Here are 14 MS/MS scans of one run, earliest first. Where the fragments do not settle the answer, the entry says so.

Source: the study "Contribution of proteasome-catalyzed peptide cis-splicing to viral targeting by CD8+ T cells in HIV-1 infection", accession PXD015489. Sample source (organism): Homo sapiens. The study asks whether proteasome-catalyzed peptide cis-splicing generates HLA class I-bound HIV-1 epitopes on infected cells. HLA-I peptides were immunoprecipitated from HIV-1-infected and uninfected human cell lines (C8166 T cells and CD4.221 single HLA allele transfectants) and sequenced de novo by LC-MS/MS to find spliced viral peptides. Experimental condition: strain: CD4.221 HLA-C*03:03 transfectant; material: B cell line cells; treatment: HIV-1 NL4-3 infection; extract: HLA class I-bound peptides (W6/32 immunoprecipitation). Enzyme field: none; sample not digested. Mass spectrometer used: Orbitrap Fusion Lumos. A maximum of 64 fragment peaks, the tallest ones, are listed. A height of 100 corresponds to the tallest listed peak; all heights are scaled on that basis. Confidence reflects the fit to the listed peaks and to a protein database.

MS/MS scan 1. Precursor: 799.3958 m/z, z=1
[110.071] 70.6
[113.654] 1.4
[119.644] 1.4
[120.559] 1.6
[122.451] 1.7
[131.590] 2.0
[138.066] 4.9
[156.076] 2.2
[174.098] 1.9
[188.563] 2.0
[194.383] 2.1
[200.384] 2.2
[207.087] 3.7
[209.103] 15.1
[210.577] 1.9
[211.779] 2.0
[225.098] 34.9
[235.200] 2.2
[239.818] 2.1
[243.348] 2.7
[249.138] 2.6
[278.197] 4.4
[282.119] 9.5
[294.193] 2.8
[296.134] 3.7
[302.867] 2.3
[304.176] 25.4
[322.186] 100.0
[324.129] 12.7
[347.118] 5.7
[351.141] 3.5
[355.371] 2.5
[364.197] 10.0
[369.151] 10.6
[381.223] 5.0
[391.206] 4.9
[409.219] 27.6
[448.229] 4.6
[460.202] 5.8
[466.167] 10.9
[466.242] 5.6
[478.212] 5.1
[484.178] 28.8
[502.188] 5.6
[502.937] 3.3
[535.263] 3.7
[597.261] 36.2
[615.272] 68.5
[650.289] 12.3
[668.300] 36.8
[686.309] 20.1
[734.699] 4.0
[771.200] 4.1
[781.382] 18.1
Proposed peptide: LAHSGSDL
Reliability: almost certain, 99%
Fragment assignments: imm H at 110.071, internal HS-18 at 207.087, internal AH at 209.103, internal HS at 225.098, internal HSG at 282.119, a(3) at 294.193, internal AHS at 296.134, b(3) at 322.186, internal SGSD at 347.118, internal HSGS at 369.151, a(4) at 381.223, b(4)-18 at 391.206, b(4) at 409.219, b(5)-18 at 448.229, y(5)-18 at 460.202, b(5) at 466.242, y(5) at 478.212, b(6)-18 at 535.263, y(6)-18 at 597.261, y(6) at 615.272, b(7)-18 at 650.289, b(7) at 668.300, y(7) at 686.309, precursor-18 at 781.382

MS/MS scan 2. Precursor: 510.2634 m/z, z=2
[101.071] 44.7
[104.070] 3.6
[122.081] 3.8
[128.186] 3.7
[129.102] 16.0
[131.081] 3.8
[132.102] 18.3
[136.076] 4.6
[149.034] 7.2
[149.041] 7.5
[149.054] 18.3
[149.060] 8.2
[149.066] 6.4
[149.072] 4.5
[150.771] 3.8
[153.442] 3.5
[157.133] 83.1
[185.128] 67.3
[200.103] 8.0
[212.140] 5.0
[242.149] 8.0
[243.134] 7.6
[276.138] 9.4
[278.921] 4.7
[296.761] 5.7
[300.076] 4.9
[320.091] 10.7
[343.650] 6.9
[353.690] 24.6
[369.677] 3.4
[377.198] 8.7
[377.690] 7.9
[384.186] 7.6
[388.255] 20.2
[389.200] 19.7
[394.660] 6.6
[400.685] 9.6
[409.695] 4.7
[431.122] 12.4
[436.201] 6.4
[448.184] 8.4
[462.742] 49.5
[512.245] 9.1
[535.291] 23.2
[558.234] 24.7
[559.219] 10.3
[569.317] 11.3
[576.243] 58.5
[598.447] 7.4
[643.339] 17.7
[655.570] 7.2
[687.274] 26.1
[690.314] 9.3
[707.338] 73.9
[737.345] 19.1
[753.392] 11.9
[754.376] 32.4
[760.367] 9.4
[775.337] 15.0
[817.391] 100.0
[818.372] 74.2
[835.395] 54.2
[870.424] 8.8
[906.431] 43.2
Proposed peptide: LAQGDM[Oxidation]KQL
Reliability: almost certain, 99%
Fragment assignments: imm Q at 101.071, y(1) at 132.102, a(2) at 157.133, b(2) at 185.128, internal AQ at 200.103, y(2)-18 at 242.149, y(2)-17 at 243.134, internal M[Oxidation]K at 276.138, internal GDM[Oxidation] at 320.091, y(3) at 388.255, b(8)-17^2 at 436.201, internal GDM[Oxidation]K at 448.184, y(4) at 535.291, y(6)-64 at 643.339, y(6)-17 at 690.314, y(6) at 707.338, b(7) at 760.367, y(7)-18 at 817.391, y(7)-17 at 818.372, y(7) at 835.395, y(8) at 906.431

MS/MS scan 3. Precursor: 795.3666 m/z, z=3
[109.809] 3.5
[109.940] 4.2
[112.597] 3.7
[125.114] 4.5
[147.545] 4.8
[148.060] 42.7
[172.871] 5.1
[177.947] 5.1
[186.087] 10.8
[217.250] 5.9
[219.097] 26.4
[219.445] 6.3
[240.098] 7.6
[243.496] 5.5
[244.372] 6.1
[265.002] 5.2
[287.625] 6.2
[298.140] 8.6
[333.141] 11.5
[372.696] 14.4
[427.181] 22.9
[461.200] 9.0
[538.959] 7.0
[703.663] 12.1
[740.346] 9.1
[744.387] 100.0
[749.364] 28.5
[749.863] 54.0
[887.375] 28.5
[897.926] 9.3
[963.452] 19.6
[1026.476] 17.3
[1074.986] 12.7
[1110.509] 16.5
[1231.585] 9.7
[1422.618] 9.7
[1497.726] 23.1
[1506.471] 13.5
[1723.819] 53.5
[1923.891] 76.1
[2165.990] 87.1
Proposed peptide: KETKAADPPAENSSAPEAEQGGAE
Reliability: highly likely, 90%
Fragment assignments: y(1) at 148.060, internal QG at 186.087, y(2) at 219.097, internal PAE at 298.140, y(4) at 333.141, b(7)^2 at 372.696, internal PEAE at 427.181, y(5) at 461.200, b(15)-18^2 at 740.346, b(7) at 744.387, b(15)^2 at 749.364, y(9) at 887.375, b(18)^2 at 897.926, b(20)^2 at 1026.476, b(22)-17^2 at 1074.986, b(23)-17^2 at 1110.509, b(15) at 1497.726, b(17) at 1723.819, b(19) at 1923.891, b(22) at 2165.990

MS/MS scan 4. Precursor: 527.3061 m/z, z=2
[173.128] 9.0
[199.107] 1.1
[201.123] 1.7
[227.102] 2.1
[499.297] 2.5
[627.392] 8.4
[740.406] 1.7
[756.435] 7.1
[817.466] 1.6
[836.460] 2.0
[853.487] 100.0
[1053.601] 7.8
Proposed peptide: SIPEKNRPL
Reliability: almost certain, 99%
Fragment assignments: a(2) at 173.128, internal PE-28 at 199.107, b(2) at 201.123, internal PE at 227.102, y(4) at 499.297, y(5) at 627.392, y(6) at 756.435, y(7)-17 at 836.460, y(7) at 853.487, precursor at 1053.601

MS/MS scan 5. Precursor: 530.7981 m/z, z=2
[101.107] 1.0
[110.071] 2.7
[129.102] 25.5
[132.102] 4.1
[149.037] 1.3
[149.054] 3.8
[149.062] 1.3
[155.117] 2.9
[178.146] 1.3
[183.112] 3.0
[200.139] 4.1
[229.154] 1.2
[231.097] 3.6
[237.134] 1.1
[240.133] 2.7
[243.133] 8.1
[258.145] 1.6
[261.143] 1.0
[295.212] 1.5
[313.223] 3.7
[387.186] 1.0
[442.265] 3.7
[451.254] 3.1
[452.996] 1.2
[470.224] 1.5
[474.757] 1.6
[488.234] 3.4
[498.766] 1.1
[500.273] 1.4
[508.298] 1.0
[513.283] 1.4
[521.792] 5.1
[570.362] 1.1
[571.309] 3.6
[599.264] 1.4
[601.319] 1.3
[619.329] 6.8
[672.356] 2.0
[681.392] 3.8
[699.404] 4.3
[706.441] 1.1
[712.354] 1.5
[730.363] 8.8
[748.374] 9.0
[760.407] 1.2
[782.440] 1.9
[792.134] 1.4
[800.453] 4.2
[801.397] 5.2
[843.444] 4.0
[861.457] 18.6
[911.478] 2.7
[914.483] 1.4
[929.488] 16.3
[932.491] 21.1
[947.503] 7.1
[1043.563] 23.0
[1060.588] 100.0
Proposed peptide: KAIEKETEL
Reliability: almost certain, 99%
Fragment assignments: a(1) at 101.107, y(1) at 132.102, b(2)-17 at 183.112, b(2) at 200.139, y(2)-18 at 243.133, y(2) at 261.143, b(3)-18 at 295.212, b(3) at 313.223, internal EKE at 387.186, b(4) at 442.265, internal EKET at 488.234, internal IEKE at 500.273, precursor-18^2 at 521.792, b(5) at 570.362, y(5)-18 at 601.319, y(5) at 619.329, b(6)-18 at 681.392, b(6) at 699.404, y(6)-18 at 730.363, y(6) at 748.374, b(7)-18 at 782.440, b(7) at 800.453, y(7)-18 at 843.444, y(7) at 861.457, b(8)-18 at 911.478, y(8)-18 at 914.483, b(8) at 929.488, y(8) at 932.491, precursor at 1060.588

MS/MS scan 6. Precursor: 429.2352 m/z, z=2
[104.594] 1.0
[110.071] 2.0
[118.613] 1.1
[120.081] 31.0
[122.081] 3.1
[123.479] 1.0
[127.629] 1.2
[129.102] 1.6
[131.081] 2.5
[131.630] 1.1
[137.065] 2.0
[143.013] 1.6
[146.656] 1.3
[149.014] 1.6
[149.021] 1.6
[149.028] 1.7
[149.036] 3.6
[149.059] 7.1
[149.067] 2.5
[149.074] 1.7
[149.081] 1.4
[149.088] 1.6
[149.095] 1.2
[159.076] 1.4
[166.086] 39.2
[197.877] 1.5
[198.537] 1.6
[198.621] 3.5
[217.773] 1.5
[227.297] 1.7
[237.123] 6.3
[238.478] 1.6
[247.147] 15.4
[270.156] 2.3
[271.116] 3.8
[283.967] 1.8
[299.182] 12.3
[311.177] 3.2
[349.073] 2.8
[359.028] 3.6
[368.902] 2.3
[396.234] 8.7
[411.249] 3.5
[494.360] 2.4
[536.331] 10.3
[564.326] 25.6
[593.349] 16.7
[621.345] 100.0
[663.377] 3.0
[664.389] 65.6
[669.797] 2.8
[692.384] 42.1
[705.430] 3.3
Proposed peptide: VHAKGAGAF
Reliability: more likely than not, 75%
Fragment assignments: imm H at 110.071, imm F at 120.081, y(1) at 166.086, y(2) at 237.123, b(5)^2 at 247.147, b(7)^2 at 311.177, a(6) at 536.331, b(6) at 564.326, a(7) at 593.349, b(7) at 621.345, a(8) at 664.389, b(8) at 692.384

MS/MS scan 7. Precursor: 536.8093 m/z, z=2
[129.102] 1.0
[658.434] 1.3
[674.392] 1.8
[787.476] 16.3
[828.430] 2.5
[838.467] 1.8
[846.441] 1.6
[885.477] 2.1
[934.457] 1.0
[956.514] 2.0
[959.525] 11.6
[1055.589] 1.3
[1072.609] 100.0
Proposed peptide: VADERTRIL
Reliability: highly likely, 90%
Fragment assignments: y(5) at 658.434, y(6) at 787.476, b(7) at 828.430, y(7)-17 at 885.477, y(8)-17 at 956.514, precursor at 1072.609

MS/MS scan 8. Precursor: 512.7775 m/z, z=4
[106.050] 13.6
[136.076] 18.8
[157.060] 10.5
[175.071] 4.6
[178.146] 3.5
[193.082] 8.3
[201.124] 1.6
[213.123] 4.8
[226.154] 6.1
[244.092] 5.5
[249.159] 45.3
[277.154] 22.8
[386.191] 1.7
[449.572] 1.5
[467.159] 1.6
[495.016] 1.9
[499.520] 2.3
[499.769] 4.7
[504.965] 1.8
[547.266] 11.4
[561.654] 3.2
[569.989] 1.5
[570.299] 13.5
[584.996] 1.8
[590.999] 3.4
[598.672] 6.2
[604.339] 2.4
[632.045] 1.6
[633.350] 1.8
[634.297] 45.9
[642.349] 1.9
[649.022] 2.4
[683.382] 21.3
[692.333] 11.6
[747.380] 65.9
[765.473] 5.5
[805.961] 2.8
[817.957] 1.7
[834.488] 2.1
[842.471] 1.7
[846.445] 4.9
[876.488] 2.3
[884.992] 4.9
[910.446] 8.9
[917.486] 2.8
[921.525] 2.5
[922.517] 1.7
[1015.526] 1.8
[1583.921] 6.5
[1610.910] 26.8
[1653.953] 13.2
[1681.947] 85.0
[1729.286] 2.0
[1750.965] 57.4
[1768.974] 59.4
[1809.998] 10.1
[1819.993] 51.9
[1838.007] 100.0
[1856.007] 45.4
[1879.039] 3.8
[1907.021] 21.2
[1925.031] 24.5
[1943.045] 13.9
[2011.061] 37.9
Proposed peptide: FREGTTPKPKRAAVAASSSS
Reliability: highly likely, 90%
Fragment assignments: y(1) at 106.050, y(2)-18 at 175.071, y(2) at 193.082, internal PK at 226.154, b(7)-18^2 at 386.191, b(6) at 692.333, b(15)^2 at 805.961, b(17)-17^2 at 876.488, b(17)^2 at 884.992, b(8) at 917.486, b(15) at 1610.910, a(16) at 1653.953, b(16) at 1681.947, b(17)-18 at 1750.965, b(17) at 1768.974, b(18)-18 at 1838.007, b(18) at 1856.007, b(19)-18 at 1925.031, b(19) at 1943.045

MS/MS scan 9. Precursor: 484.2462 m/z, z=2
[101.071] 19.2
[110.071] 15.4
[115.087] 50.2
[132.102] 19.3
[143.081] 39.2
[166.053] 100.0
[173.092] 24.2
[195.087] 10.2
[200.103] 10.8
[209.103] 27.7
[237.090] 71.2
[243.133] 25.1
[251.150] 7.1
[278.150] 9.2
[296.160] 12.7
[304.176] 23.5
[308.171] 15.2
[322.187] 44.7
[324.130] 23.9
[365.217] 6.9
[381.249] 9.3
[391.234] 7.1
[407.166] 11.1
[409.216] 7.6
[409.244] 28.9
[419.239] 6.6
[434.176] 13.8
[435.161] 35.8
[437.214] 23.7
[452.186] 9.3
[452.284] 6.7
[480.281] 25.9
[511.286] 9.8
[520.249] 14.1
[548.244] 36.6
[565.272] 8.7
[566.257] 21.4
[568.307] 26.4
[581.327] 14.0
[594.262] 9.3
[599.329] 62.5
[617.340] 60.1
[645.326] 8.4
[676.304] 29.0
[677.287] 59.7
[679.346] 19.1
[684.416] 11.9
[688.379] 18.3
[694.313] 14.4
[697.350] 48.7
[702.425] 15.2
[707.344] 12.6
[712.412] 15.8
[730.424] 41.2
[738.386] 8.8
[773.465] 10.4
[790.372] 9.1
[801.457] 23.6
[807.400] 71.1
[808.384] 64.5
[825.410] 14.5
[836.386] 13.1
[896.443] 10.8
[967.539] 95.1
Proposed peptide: AAQEGHLEL
Reliability: almost certain, 99%
Fragment assignments: imm Q at 101.071, imm H at 110.071, a(2) at 115.087, y(1) at 132.102, b(2) at 143.081, y(2)-18 at 243.133, internal GHL at 308.171, internal EGH at 324.130, internal EGHL at 437.214, internal QEGH at 452.186, y(4) at 511.286, y(5) at 568.307, b(6) at 594.262, y(6)-18 at 679.346, y(6) at 697.350, b(7) at 707.344, y(7)-18 at 807.400, y(7)-17 at 808.384, y(7) at 825.410, b(8) at 836.386, y(8) at 896.443

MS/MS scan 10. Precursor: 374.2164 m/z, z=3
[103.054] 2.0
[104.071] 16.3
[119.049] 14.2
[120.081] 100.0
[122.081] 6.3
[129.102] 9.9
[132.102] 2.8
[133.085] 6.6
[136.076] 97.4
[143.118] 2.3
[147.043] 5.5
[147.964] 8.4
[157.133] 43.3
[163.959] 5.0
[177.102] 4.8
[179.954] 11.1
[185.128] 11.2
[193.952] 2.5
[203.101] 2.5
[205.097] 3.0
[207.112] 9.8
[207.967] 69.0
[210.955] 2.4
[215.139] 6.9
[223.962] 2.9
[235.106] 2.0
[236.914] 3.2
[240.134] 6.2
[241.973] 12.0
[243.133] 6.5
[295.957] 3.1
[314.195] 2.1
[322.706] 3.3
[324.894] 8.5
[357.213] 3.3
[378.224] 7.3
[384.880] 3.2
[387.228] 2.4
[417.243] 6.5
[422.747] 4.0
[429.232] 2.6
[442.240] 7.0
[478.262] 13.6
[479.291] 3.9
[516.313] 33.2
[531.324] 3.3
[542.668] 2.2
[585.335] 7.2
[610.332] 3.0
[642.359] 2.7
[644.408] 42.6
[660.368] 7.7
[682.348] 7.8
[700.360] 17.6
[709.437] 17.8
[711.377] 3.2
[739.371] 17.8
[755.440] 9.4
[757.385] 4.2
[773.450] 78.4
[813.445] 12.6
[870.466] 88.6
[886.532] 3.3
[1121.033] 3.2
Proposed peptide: YAIEKVREI
Reliability: almost certain, 99%
Fragment assignments: y(1) at 132.102, imm Y at 136.076, a(2) at 207.112, b(2) at 235.106, y(2)-18 at 243.133, y(5)-17^2 at 314.195, y(5)^2 at 322.706, internal EKV at 357.213, y(6)-18^2 at 378.224, y(6)^2 at 387.228, y(3) at 417.243, y(8)^2 at 479.291, y(4) at 516.313, y(5) at 644.408, y(6)-18 at 755.440, y(6) at 773.450, y(7) at 886.532

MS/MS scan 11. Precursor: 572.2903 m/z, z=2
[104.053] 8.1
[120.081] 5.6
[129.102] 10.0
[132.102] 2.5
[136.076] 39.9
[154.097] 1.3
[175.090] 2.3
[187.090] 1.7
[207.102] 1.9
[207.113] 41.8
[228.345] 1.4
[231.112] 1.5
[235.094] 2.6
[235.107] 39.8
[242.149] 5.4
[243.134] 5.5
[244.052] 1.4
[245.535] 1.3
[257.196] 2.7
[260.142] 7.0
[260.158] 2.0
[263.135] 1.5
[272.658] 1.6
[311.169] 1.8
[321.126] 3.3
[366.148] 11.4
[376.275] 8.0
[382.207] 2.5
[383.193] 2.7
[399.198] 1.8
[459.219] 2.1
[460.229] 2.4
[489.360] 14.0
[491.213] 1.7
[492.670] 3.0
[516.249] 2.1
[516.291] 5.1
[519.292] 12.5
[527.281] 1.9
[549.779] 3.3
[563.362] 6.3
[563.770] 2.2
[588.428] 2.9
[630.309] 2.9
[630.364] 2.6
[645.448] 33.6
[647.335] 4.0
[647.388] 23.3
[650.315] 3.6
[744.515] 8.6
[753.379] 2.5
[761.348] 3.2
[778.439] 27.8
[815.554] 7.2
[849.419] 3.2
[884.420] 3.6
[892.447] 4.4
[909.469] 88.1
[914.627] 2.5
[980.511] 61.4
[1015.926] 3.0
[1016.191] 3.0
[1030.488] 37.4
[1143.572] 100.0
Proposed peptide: YAMMKKMQL
Reliability: almost certain, 99%
Fragment assignments: imm M at 104.053, y(1) at 132.102, imm Y at 136.076, a(2) at 207.113, b(2) at 235.107, y(2)-18 at 242.149, y(2)-17 at 243.134, internal KK at 257.196, internal MK at 260.142, y(2) at 260.158, b(3) at 366.148, y(4) at 519.292, precursor-17^2 at 563.770, y(5)-17 at 630.364, y(5) at 647.388, b(6) at 753.379, y(6) at 778.439, b(7) at 884.420, y(7)-17 at 892.447, y(7) at 909.469, y(8) at 980.511, precursor at 1143.572

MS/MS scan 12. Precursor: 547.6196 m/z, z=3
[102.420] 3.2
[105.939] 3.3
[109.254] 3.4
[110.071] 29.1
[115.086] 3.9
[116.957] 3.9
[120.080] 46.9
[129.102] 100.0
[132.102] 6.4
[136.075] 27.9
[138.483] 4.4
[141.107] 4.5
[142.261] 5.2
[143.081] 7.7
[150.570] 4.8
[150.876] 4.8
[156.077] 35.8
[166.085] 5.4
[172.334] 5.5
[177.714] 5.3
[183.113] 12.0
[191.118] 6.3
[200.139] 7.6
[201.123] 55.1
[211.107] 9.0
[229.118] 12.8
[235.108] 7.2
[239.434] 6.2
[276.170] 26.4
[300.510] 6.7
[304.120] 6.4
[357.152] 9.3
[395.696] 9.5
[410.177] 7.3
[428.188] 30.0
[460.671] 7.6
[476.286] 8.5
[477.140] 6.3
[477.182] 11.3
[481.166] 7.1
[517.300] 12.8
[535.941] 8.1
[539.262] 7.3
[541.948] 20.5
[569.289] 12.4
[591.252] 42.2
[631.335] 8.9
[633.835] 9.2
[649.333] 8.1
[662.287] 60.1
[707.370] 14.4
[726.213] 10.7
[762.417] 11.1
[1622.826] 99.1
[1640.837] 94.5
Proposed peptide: EVFKYLAKAYASNH
Reliability: almost certain, 99%
Fragment assignments: imm H at 110.071, imm F at 120.080, imm Y at 136.075, y(1) at 156.077, internal AK at 200.139, a(2) at 201.123, b(2)-18 at 211.107, b(2) at 229.118, internal AY at 235.108, internal FK at 276.170, y(3) at 357.152, y(7)^2 at 395.696, y(4)-18 at 410.177, y(4) at 428.188, internal KYLA at 476.286, precursor-17^3 at 541.948, y(10)^2 at 569.289, y(5) at 591.252, b(5)-18 at 649.333, y(6) at 662.287, b(6)-18 at 762.417, precursor at 1640.837

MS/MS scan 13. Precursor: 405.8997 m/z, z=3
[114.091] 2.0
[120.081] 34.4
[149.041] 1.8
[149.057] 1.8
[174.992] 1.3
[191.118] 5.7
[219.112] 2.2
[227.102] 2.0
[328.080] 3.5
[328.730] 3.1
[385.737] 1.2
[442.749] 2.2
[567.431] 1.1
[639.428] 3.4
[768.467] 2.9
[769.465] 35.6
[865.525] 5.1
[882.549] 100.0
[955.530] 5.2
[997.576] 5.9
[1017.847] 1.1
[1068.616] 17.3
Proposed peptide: FADPEVLRRL
Reliability: highly likely, 90%
Fragment assignments: y(1)-18 at 114.091, imm F at 120.081, a(2) at 191.118, b(2) at 219.112, internal PE at 227.102, y(5)^2 at 328.730, y(5)-17 at 639.428, y(6)-17 at 768.467, y(7)-17 at 865.525, y(7) at 882.549, y(8) at 997.576, y(9) at 1068.616

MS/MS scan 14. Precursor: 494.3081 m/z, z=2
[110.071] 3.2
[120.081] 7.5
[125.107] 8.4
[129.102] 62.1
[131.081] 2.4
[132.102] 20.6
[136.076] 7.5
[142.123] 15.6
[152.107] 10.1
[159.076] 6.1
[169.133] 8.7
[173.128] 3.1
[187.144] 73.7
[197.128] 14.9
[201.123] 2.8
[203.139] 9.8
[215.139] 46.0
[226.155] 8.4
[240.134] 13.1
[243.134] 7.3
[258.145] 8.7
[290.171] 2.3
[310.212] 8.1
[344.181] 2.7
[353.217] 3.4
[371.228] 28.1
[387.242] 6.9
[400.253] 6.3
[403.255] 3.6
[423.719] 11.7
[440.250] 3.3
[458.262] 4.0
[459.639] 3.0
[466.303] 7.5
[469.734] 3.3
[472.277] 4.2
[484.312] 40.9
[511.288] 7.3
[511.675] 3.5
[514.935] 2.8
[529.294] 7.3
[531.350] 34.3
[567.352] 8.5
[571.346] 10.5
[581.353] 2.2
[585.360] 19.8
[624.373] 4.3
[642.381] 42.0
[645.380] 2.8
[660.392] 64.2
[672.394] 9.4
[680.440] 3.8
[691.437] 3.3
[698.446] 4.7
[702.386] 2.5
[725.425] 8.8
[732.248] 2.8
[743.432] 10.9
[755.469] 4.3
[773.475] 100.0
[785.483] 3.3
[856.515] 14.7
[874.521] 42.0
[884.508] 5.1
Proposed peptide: LTIEKISAL
Reliability: almost certain, 99%
Fragment assignments: internal SA-28 at 131.081, y(1) at 132.102, internal SA at 159.076, internal IS-28 at 173.128, a(2) at 187.144, b(2)-18 at 197.128, internal IS at 201.123, y(2) at 203.139, b(2) at 215.139, internal EK-18 at 240.134, internal IE at 243.134, internal EK at 258.145, y(3) at 290.171, b(3)-18 at 310.212, internal TIE at 344.181, internal IEK-18 at 353.217, internal IEK at 371.228, y(7)^2 at 387.242, internal KISA at 400.253, y(4) at 403.255, internal EKIS at 458.262, internal TIEK at 472.277, internal IEKI at 484.312, y(5) at 531.350, b(5)-18 at 567.352, b(5) at 585.360, y(6)-18 at 642.381, y(6) at 660.392, b(6)-18 at 680.440, b(6) at 698.446, y(7)-18 at 755.469, y(7) at 773.475, b(7) at 785.483, b(8) at 856.515, y(8) at 874.521